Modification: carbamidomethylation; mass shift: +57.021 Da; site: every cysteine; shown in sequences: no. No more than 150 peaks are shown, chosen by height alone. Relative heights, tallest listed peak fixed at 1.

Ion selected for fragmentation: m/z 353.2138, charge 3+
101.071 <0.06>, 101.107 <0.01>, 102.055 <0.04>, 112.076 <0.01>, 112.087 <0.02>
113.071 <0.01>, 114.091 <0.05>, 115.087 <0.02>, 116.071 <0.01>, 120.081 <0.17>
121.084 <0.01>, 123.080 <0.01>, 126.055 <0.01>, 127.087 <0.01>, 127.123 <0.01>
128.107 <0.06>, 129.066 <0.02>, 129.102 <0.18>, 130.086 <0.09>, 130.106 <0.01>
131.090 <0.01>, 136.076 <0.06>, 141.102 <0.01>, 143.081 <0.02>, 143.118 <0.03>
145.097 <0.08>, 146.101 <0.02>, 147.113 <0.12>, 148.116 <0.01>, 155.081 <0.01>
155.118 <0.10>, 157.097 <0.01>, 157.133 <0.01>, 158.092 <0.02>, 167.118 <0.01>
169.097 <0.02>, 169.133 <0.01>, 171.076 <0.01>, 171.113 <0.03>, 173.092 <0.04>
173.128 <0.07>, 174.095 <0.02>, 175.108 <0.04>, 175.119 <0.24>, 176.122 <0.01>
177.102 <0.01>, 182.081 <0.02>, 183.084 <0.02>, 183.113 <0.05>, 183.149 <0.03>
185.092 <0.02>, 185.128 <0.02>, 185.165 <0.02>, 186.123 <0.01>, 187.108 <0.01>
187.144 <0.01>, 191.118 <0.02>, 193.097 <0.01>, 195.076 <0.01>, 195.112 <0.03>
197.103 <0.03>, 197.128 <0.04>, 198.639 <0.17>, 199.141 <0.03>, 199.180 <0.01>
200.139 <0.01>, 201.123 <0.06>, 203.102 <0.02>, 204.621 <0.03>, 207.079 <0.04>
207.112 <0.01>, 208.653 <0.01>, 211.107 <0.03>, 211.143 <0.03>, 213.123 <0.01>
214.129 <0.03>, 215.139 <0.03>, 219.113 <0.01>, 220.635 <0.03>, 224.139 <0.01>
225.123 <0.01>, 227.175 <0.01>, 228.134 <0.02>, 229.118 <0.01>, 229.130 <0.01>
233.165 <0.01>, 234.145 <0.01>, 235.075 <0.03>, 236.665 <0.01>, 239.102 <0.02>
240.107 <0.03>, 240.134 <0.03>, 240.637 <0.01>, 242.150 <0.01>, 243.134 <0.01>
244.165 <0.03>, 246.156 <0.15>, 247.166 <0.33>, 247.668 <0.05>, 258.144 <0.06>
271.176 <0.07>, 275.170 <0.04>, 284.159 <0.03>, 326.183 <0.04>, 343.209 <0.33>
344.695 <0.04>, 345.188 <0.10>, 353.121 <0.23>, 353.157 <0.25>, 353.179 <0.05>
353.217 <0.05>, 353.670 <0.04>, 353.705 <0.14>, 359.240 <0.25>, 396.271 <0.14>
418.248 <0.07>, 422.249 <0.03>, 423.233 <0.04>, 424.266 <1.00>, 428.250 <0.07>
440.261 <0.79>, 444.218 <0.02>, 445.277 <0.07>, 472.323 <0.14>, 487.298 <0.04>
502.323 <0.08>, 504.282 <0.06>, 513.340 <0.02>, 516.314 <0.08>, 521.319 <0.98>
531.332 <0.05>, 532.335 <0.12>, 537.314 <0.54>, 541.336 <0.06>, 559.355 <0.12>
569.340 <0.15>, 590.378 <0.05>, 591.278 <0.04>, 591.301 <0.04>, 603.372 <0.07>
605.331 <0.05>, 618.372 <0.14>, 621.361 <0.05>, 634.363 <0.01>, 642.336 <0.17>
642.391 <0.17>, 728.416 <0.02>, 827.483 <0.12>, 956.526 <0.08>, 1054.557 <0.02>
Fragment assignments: 424.266 -> b4; 521.319 -> b5; 440.261 -> y4; 537.314 -> y5; 343.209 -> y3; 175.119 -> y1; 246.156 -> y2; 618.372 -> b6; 396.271 -> a4; 827.483 -> y8-NH3; 590.378 -> a6; 423.233 -> y4-NH3; 326.183 -> y3-NH3; 183.149 -> int. PL-CO; 220.635 -> y4++; 214.129 -> b2; 211.143 -> int. PL; 197.103 -> b2-NH3; 195.112 -> int. PP; 422.249 -> y4-H2O; 169.097 -> int. PA; 158.092 -> y1-NH3; 112.087 -> Imm-R-NH3; 141.102 -> int. PA-CO; 229.130 -> y2-NH3; 167.118 -> int. PP-CO; 634.363 -> y6; 176.122 -> y1 M+1
Peptide candidates:
  GRPLPPPPAR, probability 0.99
Mods: none
Molecular formula: C48H80N16O11
Precursor error: +0.3 ppm
Explained intensity: 44%
Observed mass: 1056.620 Da
Residues the ladder does not order: G1-R2, P3-L4

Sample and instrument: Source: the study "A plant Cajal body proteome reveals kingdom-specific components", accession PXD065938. Origin (species): Nicotiana benthamiana. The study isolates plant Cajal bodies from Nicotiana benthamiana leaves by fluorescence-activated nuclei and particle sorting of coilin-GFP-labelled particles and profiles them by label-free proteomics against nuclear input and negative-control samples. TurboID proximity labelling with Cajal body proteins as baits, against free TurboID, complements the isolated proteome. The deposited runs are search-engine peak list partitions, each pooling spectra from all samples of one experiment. Experimental condition: material: leaf nuclear fractions and isolated Cajal bodies; extract: fluorescence-activated sorted nuclei and particles, crosslink reversed; method: label-free, Orbitrap Exploris 480, top20 HCD; pooled peak list. Cleaved with trypsin. Processing: isotope clusters collapsed and converted to charge 1; other peaks left as measured.